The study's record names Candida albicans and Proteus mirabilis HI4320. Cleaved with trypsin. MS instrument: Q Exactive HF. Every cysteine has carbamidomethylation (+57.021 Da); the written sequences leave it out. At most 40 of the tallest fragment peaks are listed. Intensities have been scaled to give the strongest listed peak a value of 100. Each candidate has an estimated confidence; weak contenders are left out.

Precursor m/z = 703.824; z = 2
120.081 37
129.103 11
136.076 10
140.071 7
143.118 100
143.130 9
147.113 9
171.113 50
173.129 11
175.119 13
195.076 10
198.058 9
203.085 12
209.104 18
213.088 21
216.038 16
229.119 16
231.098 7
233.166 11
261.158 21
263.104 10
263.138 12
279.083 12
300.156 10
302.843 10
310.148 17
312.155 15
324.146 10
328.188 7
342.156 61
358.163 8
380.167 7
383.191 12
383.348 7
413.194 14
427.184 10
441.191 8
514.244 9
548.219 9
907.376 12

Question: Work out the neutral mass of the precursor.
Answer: The m/z less the proton mass (1.00728), all multiplied by 2, is 1405.633 Da.

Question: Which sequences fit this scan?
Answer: AVETVDFMTAHW
Match confidence: high, 99%

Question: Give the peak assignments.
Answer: a2 = 143.118, y2 = 342.156, b2 = 171.113, F immonium = 120.081, ET-18 internal = 213.088, AH internal = 209.104, VE internal = 229.119, y3 = 413.194, y7 = 907.376, b4-18 = 383.191, DF internal = 263.104, b3 = 300.156, y2-18 = 324.146, y4 = 514.244, MTAH internal = 441.191, ET internal = 231.098, FMT internal = 380.167